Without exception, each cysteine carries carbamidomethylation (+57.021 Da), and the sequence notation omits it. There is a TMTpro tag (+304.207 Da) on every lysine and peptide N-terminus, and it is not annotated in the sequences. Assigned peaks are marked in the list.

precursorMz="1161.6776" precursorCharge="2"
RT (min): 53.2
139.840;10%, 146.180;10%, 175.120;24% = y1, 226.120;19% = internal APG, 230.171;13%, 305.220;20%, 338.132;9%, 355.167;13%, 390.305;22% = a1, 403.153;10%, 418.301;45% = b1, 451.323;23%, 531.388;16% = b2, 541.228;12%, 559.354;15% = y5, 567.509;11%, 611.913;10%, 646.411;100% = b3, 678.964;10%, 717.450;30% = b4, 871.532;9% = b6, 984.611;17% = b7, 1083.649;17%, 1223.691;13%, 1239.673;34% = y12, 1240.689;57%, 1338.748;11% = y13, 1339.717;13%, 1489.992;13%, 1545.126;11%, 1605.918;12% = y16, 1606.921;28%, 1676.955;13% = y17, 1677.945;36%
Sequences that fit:
1) LLDAPGIVPGPNSEVGTILR | 90%
Precursor mass error: +5.5 ppm; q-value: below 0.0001; Protein match: Guanine nucleotide-binding protein-like 3-like protein (Gnl3l, Q6PGG6); Taxon: Mus musculus; Order not shown by the fragments: P5-G6, P9-V15, G16-L19

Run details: The analysed material came from Mus musculus. The sample: material: medial prefrontal cortex. Digested with trypsin. Analysis was carried out on Orbitrap Fusion Lumos.